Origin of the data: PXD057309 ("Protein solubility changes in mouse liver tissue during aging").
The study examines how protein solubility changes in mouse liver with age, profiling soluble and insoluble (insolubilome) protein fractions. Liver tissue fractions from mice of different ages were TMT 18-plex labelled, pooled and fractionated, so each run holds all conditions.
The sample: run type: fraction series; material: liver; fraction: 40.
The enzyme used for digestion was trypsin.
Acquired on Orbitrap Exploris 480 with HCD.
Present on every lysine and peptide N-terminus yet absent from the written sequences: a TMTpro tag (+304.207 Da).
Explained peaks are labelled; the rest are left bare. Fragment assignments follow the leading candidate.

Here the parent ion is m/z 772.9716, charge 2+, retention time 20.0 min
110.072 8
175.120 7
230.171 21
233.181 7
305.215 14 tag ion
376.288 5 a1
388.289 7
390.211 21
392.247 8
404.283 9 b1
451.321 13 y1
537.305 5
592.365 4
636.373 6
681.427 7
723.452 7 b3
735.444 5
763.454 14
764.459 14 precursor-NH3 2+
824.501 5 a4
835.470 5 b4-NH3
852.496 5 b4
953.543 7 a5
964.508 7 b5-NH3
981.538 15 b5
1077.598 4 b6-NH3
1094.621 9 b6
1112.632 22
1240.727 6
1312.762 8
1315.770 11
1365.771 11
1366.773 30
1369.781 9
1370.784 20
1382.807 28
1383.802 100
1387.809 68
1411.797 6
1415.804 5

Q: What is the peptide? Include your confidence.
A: {"VYREELK": "near certain"}